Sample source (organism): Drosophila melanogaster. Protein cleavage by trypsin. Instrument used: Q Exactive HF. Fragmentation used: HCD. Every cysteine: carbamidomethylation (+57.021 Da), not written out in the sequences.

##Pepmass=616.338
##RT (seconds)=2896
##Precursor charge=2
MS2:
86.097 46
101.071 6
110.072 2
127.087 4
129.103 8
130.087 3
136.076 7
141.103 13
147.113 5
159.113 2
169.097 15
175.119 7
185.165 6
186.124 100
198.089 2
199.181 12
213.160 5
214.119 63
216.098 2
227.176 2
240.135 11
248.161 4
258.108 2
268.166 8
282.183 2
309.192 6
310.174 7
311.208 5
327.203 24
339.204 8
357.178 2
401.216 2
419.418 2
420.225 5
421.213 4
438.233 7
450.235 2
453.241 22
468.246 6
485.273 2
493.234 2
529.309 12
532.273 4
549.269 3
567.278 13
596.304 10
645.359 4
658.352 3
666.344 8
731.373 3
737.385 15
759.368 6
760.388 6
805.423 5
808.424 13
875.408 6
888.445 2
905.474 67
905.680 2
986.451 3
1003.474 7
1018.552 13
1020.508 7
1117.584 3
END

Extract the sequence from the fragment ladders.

From precursor m/z 616.338 and charge 2+, the neutral mass comes to 1230.661 Da.

Stepping through the y ions from the C-terminus, beginning from water plus a proton (19.018):
y1 147.113: +128.095 = K
y2 310.174: +163.061 = Y
y3 438.233: +128.059 = Q
y4 567.278: +129.045 = E
y5 666.344: +99.066 = V
y6 737.385: +71.041 = A
y7 808.424: +71.039 = A
y8 905.474: +97.050 = P
y9 1018.552: +113.078 = L/I
Remaining mass between the last y ion and MH+: 213.12 = tentatively G + R, or N + V, order unknown

The b series is read from the N-terminus and starts from a proton (1.007):
b2 214.119: +213.112 = tentatively G + R, or N + V, order unknown
b3 327.203: +113.084 = L/I

From these steps alone: {213.112}LPAAVEQYK. Leu and Ile weigh the same, so both are written L.

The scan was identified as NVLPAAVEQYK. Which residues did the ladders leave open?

NV weighs 213.111, for the gap of 213.112.
The whole peptide comes to 1230.661 Da, against 1230.661 measured.

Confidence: 99%
Interpreted peaks: y1 at 147.113; y2 at 310.174; y3 at 438.233; y4 at 567.278; y5 at 666.344; y6 at 737.385; y7 at 808.424; y8 at 905.474; y8(2+) at 453.241; y9 at 1018.552; b2 at 214.119; b3 at 327.203; y1-H2O at 129.103; y1-NH3 at 130.087; y3-H2O at 420.225; y3-NH3 at 421.213; y4-H2O at 549.269; y8-NH3 at 888.445; b3-H2O at 309.192; a2 at 186.124; internal-PA-CO at 141.103; internal-PA at 169.097; internal-VL-CO at 185.165; internal-VL at 213.160; internal-PAA at 240.135; internal-EQ at 258.108; internal-LPA at 282.183; internal-PAAV at 339.204; internal-VEQ at 357.178; internal-PAAVE at 468.246; internal-PAAVEQ at 596.304; imm. L/I at 86.097; imm. Q at 101.071; imm. Y at 136.076
Likely interfering peptide: LLQDDLEVER, 2+, precursor 615.32. Ions: y1 at 175.119; b2 at 227.176; y4 at 532.273; y5 at 645.359; y6 at 760.388; y7 at 875.408; y8 at 1003.474